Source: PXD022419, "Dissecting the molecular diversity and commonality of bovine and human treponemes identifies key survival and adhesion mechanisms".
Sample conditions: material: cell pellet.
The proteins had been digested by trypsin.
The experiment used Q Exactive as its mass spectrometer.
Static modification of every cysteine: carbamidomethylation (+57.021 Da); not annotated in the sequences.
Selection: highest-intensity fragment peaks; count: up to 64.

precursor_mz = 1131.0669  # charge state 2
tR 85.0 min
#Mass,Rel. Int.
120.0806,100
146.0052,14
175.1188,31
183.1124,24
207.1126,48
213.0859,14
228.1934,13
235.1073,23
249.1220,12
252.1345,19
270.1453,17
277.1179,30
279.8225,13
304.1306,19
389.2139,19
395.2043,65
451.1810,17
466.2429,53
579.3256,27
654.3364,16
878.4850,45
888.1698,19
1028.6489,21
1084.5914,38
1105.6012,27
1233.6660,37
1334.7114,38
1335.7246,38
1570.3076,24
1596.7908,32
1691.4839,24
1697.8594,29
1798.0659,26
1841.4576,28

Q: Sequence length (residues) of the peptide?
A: The peptide has 19 residues.

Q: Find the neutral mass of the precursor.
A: 2260.119 Da, obtained as 2 × (m/z − 1.00728).

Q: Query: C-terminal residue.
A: Arginine, R.

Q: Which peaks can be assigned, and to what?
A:
175.12  y1 +R
395.20  y3 +GY
466.24  y4 +A
579.33  y5 +L
878.49  y7 +WL
1105.60  y9 +NI
1233.67  y10 +Q
1334.71  y11 +T
1596.79  y13 +DF
1697.86  y14 +T
183.11  b2-H2O
270.15  b3-H2O
207.11  internal SF-CO
235.11  internal SF
249.12  internal FT
277.12  internal FE
451.18  internal SSFE
120.08  Imm-F
1335.72  y11 isotope

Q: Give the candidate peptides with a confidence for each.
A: ISSFETDFTQNIWLLAGYR
Match probability: 0.99
Close rivals: n/a

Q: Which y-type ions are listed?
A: y1, y3, y4, y5, y7, y9, y10, y11, y13 and y14.